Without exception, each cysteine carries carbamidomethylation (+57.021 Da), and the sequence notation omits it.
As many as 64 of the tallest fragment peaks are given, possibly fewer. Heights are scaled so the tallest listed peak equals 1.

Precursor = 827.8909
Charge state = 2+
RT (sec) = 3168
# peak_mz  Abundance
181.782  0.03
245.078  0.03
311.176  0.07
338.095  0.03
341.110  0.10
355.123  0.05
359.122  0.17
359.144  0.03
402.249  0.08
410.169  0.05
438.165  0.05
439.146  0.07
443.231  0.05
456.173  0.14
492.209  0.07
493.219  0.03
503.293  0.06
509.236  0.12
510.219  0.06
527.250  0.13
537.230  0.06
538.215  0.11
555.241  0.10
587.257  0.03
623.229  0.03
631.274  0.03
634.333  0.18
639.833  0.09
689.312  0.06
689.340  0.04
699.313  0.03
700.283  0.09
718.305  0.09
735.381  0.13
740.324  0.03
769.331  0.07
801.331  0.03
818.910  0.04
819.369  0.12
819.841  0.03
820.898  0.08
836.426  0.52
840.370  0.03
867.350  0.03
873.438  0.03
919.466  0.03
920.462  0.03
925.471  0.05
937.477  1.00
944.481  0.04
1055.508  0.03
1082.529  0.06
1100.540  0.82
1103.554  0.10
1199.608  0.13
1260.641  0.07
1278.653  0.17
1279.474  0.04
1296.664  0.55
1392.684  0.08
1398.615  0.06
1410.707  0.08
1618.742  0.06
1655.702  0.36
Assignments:
* 402.249 = y_4
* 503.293 = y_5 +T
* 634.333 = y_6 +M
* 735.381 = y_7 +T
* 836.426 = y_8 +T
* 937.477 = y_9 +T
* 1100.540 = y_10 +Y
* 1199.608 = y_11 +V
* 1296.664 = y_12 +P
* 1410.707 = y_13 +N
* 245.078 = b_2 +ED
* 359.122 = b_3 +N
* 456.173 = b_4 +P
* 555.241 = b_5 +V
* 718.305 = b_6 +Y
* 919.466 = y_9-H2O
* 1082.529 = y_10-H2O
* 1278.653 = y_12-H2O
* 639.833 = y_12-H2O(2+)
* 1392.684 = y_13-H2O
* 341.110 = b_3-H2O
* 438.165 = b_4-H2O
* 439.146 = b_4-NH3
* 537.230 = b_5-H2O
* 538.215 = b_5-NH3
* 527.250 = a_5
* 819.369 = precursor-NH3(2+)
* 920.462 = y_9-H2O+i
Leading candidate: EDNPVYTTTMTGGLR, 99%
Modified residues: none
Calculated mass: 1653.7668 Da
Mass error: +0.2 ppm
Intensity explained: 71%
Observed mass: 1653.767 Da
Order taken from the database: E1-D2, G12-R15

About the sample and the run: enzyme=trypsin. The instrument was timsTOF Pro.